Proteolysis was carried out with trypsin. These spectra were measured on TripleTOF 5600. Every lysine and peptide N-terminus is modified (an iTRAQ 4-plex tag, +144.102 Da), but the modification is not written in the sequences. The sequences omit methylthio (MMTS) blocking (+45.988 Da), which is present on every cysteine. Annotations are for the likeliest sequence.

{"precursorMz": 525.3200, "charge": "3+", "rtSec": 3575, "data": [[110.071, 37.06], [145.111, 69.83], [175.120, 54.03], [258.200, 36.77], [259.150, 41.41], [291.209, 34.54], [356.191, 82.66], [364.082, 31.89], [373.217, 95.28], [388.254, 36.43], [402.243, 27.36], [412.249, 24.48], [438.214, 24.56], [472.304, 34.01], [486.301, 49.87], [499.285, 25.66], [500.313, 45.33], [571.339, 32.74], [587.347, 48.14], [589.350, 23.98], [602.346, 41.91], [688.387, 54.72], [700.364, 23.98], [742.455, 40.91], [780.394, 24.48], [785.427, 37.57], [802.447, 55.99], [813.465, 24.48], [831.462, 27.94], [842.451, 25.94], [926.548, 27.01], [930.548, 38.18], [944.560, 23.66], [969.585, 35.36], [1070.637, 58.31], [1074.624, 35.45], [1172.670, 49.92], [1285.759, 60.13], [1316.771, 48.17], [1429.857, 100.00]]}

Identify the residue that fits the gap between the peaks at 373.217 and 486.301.
That is a gap of 113.084, so it matches leucine or isoleucine (L/I) (residue mass 113.084).

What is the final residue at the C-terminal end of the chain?
It is arginine (R).

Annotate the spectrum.
175.12  y1 +R
373.22  y3 +PT
486.30  y4 +I
587.35  y5 +T
688.39  y6 +T
802.45  y7 +N
1074.62  y8 +K
602.35  y9++ +E
1316.77  y10 +I
500.31  b3 +LIE
356.19  y3-NH3
785.43  y7-NH3
969.59  b6-H2O
1070.64  b7-H2O
402.24  internal EK

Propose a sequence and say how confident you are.
#1 LIEKNTTIPTR: very high, 99%

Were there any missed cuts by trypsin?
Missed cleavage count: 1; located after K4.